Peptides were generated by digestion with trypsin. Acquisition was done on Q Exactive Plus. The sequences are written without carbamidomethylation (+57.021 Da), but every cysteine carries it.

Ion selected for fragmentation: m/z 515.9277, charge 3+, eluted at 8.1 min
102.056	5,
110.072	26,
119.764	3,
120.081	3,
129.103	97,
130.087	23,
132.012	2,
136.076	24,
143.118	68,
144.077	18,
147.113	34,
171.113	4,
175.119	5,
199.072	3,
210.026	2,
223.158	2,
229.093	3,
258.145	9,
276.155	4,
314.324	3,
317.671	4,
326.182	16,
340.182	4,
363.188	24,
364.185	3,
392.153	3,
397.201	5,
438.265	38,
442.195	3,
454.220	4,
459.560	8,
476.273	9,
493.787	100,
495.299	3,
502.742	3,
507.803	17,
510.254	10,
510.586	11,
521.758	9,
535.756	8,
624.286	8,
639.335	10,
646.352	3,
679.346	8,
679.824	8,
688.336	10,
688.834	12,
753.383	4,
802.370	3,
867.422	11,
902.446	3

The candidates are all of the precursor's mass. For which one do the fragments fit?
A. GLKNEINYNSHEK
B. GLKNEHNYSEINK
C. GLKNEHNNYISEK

Candidate C: GLKNEHNNYISEK.

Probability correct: 0.99
Marked peaks: 102.06 = imm E, 110.07 = imm H, 129.10 = y1-18, 130.09 = y1-17, 136.08 = imm Y, 143.12 = a2, 147.11 = y1, 171.11 = b2, 229.09 = internal-NN, 258.15 = y2-18, 276.16 = y2, 340.18 = b6^2+, 363.19 = y3, 364.19 = internal-YIS, 397.20 = b7^2+, 454.22 = b8^2+, 476.27 = y4, 502.74 = y8^2+, 510.25 = precursor-17^3+, 510.59 = precursor-17^3+ isotope, 535.76 = b9^2+, 624.29 = y10^2+, 639.34 = y5, 679.35 = b6, 679.82 = y11-17^2+, 688.34 = y11^2+, 688.83 = y11^2+ isotope, 753.38 = y6, 867.42 = y7